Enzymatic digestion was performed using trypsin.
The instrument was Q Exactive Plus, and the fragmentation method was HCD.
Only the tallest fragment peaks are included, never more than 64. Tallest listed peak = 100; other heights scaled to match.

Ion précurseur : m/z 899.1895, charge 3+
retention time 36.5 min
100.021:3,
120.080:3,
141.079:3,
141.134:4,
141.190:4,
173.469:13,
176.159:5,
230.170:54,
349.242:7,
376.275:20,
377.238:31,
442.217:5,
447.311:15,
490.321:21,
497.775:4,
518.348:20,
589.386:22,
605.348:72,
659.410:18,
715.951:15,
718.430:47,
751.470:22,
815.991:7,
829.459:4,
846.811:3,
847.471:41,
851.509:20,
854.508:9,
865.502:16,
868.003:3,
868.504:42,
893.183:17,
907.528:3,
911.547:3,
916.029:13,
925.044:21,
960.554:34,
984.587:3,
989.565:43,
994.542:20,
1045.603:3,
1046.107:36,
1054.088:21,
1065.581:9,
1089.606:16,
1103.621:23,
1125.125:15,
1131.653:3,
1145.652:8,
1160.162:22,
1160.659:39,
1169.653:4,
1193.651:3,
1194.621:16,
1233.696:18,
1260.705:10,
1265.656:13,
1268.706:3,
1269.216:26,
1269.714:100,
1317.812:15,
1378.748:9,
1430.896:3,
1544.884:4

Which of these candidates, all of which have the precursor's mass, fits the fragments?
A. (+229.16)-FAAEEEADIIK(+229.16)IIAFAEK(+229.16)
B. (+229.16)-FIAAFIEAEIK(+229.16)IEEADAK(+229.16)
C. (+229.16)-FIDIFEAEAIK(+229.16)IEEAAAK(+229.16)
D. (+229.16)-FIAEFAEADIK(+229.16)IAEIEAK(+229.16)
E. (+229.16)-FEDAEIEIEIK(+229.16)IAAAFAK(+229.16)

(C)
Ion matches (b and y): 5 for A, 8 for B, 33 for C, 9 for D and 6 for E.

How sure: 0.99
Matched peaks: y1+ 376.28, y2+ 447.31, y3+ 518.35, y4+ 589.39, y6+ 847.47, y7+ 960.55, y8+ 1317.81, y8++ 659.41, y9+ 1430.90, y9++ 715.95, y10++ 751.47, y11++ 815.99, y12++ 851.51, y13++ 916.03, y15++ 1046.11, y16++ 1103.62, y17++ 1160.16, b1+ 377.24, b2+ 490.32, b3+ 605.35, b4+ 718.43, b5+ 865.50, b6+ 994.54, b7+ 1065.58, b8+ 1194.62, b9+ 1265.66, b10+ 1378.75, b11++ 868.50, b12++ 925.04, b13++ 989.57, b14++ 1054.09, b15++ 1089.61, b16++ 1125.13, y6-H2O+ 829.46, a1+ 349.24, precursor-H2O+++ 893.18, immonium F 120.08, tag ion 230.17, y17++ iso1 1160.66